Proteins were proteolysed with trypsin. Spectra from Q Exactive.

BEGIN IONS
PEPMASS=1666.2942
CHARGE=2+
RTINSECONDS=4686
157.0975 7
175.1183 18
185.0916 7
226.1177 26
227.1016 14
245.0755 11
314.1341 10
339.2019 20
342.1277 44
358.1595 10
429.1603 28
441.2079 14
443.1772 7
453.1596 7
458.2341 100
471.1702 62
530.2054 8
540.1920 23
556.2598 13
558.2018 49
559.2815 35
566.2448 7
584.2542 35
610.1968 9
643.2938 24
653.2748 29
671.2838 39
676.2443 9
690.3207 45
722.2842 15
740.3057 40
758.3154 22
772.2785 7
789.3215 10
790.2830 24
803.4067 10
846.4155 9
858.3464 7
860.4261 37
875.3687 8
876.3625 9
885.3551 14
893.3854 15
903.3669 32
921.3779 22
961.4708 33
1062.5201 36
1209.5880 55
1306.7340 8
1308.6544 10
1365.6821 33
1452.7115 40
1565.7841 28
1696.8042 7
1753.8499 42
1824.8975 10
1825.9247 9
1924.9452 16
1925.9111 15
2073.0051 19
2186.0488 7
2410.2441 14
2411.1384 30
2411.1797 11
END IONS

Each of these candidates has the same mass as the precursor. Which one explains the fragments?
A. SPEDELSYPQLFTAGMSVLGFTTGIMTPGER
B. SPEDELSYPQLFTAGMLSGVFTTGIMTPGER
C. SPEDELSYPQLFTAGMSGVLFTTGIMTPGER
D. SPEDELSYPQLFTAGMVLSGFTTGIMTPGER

Option B, SPEDELSYPQLFTAGMLSGVFTTGIMTPGER. Tally of matched b and y ions: 22 for A, 24 for B, 22 for C and 22 for D.

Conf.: high
Fragment assignments: a2 157.0975; y1 175.1183; b2 185.0916; internal PQ 226.1177; internal PE 227.1016; internal ED 245.0755; b3 314.1341; internal PQL 339.2019; internal PED 342.1277; internal DEL 358.1595; b4 429.1603; y4-NH3 441.2079; y4 458.2341; internal PEDE 471.1702; a5 530.2054; b5-H2O 540.1920; b5 558.2018; y5 559.2815; internal PEDEL 584.2542; a6 643.2938; b6-H2O 653.2748; b6 671.2838; y6 690.3207; b7-H2O 740.3057; b7 758.3154; y7 803.4067; y8 860.4261; a8 893.3854; b8-H2O 903.3669; b8 921.3779; y9 961.4708; y10 1062.5201; y11 1209.5880; y12 1308.6544; y13 1365.6821; y14 1452.7115; y15 1565.7841; y17 1753.8499; y18 1824.8975; y20 2073.0051; y23 2411.1797